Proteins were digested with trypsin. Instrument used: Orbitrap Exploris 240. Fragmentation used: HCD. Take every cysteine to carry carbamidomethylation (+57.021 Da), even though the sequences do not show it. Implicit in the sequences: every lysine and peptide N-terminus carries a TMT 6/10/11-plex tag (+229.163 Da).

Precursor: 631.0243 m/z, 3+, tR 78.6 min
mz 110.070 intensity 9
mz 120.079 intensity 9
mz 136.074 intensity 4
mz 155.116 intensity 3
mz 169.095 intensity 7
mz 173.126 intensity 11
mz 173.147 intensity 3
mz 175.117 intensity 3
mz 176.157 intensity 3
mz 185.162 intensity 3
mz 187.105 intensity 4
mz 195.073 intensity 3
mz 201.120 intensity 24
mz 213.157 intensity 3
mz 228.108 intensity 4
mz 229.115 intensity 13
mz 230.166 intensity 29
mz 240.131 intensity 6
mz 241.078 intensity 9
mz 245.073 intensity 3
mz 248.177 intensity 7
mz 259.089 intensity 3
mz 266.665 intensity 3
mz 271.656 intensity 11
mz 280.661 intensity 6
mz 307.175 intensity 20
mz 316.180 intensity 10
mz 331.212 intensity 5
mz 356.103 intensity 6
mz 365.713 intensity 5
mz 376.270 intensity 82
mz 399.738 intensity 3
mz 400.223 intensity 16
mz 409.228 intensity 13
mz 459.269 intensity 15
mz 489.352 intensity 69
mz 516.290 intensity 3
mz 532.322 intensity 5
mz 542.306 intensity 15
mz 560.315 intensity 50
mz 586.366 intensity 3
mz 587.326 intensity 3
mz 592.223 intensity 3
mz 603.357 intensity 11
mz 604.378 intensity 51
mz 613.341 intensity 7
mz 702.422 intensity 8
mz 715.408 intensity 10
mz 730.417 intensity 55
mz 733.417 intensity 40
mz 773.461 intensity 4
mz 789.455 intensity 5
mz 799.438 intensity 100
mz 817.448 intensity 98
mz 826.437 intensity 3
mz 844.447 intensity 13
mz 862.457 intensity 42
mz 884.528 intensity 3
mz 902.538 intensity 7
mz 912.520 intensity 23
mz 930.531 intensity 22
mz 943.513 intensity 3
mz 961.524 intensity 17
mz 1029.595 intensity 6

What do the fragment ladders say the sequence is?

The neutral mass calculated from the precursor m/z 631.0243 and charge 3+ is 1890.051 Da.

y series (read from the C-terminus; start 19.018, water plus a proton):
y1 376.270: +357.252 = K(+229.16)
y2 489.352: +113.082 = L/I
y3 604.378: +115.026 = D
y4 733.417: +129.039 = E
y5 862.457: +129.040 = E
y6 961.524: +99.067 = V
Subtract the last y ion from the whole peptide (MH+): 929.53 = an open gap

b fragments, read from the N-terminus, starting with one proton (1.007):
b1 331.212: +330.205 = T with the terminal +229.16
b2 459.269: +128.057 = Q
b3 560.315: +101.046 = T
b5 730.417: +170.102 = a gap that fits A + V, or G + L/I (order open)
b6 817.448: +87.031 = S
b7 930.531: +113.083 = L/I
b8 1029.595: +99.064 = V

Putting the steps together: TQT<170.102>SLVEEDLK. This is not a full sequence. I and L are not distinguished.

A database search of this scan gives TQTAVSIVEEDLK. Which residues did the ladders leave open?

AV accounts for the 170.102 gap (calc. 170.106).
Total: 1890.072 Da calculated, 1890.051 Da from the precursor.

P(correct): 0.99
Assignments: 799.438: b6-H2O | 817.448: b6 | 376.270: y1 | 489.352: y2 | 730.417: b5 | 604.378: y3 | 560.315: b3 | 862.457: y5 | 733.417: y4 | 230.166: intact tag | 201.120: internal SI | 912.520: b7-H2O | 930.531: b7 | 961.524: y6 | 542.306: b3-H2O | 459.269: b2 | 844.447: y5-H2O | 229.115: internal VE | 173.126: internal SI-CO | 715.408: y4-H2O | 241.078: internal EE-H2O | 702.422: a5 | 169.095: internal VS-H2O | 613.341: b4-H2O | 902.538: a7 | 1029.595: b8 | 532.322: a3 | 331.212: b1 | 789.455: a6 | 187.105: internal VS | 185.162: internal IV-CO | 586.366: y3-H2O | 259.089: internal EE | 245.073: internal ED | 943.513: y6-H2O | 213.157: internal IV